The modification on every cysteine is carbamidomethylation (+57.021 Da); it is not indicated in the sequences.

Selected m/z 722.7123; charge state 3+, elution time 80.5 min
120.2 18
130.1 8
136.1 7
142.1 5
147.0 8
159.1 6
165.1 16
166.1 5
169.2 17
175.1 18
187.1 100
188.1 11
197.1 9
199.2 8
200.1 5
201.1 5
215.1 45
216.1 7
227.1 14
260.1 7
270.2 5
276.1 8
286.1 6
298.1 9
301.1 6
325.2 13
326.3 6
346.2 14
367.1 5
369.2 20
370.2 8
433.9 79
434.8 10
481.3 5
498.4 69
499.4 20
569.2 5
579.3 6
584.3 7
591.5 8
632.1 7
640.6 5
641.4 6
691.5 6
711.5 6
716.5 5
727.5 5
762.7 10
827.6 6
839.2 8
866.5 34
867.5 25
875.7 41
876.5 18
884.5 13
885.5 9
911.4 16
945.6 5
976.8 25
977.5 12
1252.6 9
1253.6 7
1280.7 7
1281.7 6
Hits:
- TIMAPEAAAESLDPRDPLLR, probability 0.99
Modified residues: none | Intensity explained: 57% | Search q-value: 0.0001 | Precursor neutral mass: 2165.115 Da | Order not shown by the fragments: T1-I2, P5-E6, A9-E10, S11-D13, P14-D16, P17-L19
Annotation:
120.2 18 ?
130.1 8 ?
136.1 7 ?
142.1 5 ?
147.0 8 ?
159.1 6 ?
165.1 16 ?
166.1 5 ?
169.2 17 ?
175.1 18 y1
187.1 100 a2
188.1 11 ?
197.1 9 b2-H2O
199.2 8 ?
200.1 5 ?
201.1 5 ?
215.1 45 b2
216.1 7 ?
227.1 14 ?
260.1 7 ?
270.2 5 y2-H2O
276.1 8 ?
286.1 6 ?
298.1 9 ?
301.1 6 ?
325.2 13 ?
326.3 6 ?
346.2 14 b3
367.1 5 ?
369.2 20 ?
370.2 8 ?
433.9 79 y7²⁺
434.8 10 ?
481.3 5 y4-NH3
498.4 69 y4
499.4 20 y4 13C
569.2 5 ?
579.3 6 ?
584.3 7 ?
591.5 8 y10²⁺
632.1 7 ?
640.6 5 ?
641.4 6 ?
691.5 6 y12²⁺
711.5 6 ?
716.5 5 ?
727.5 5 ?
762.7 10 y14²⁺
827.6 6 ?
839.2 8 ?
866.5 34 y7
867.5 25 y7 13C
875.7 41 y16²⁺
876.5 18 ?
884.5 13 ?
885.5 9 ?
911.4 16 y17²⁺
945.6 5 ?
976.8 25 y18²⁺
977.5 12 ?
1252.6 9 ?
1253.6 7 ?
1280.7 7 ?
1281.7 6 ?

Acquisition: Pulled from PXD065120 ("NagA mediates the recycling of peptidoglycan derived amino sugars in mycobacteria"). Sample organism: Mycolicibacterium smegmatis. The peptides result from digestion with trypsin. Instrument for these spectra: Orbitrap Fusion. Fragment tolerance: 0.5 m/z.